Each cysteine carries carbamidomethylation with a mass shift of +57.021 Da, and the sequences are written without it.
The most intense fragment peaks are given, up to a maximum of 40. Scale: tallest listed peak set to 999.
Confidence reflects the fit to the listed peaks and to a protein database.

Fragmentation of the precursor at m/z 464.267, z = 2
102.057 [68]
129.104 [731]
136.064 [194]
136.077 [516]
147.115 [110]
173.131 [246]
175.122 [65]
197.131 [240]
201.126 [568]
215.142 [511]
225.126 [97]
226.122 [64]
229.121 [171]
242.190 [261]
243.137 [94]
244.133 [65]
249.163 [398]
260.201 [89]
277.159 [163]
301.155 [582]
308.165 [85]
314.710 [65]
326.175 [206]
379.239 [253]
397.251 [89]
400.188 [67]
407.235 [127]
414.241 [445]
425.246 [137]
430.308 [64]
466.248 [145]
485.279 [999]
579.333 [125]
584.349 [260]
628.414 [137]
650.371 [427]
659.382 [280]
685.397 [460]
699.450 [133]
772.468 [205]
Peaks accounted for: 147.115 y1 +K, 260.201 y2 +L, 225.126 b2 +(pyro)-QL, 326.175 b3 +T, 425.246 b4 +V, 129.104 y1-18, 242.190 y2-18, 485.279 y4-18, 584.349 y5-18, 685.397 y6-18, 308.165 b3-18, 407.235 b4-18, 197.131 a2, 397.251 a4
Top hit: (pyro)-QLTVDQLK
Assignment confidence: 90%
Lower-ranked matches: YLALGYAR isolated at M+1 (10%)
More than one peptide fits the precursor and some of the fragments.
PTMs: cyclisation to pyroglutamate on the N-terminus
Formula: C41H70N10O14
Calculated mass: 926.5073 Da
Backbone bonds with an ion: 5 of 7
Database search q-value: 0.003
Organism: Carnobacterium divergens

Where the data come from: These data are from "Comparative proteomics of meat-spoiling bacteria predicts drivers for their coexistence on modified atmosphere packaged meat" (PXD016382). Conditions of this sample: material: bacterial cells; medium: meat simulation medium; time: exponential growth phase. Protease: trypsin. The mass spectrometer used was Q Exactive HF-X, with HCD as the fragmentation method.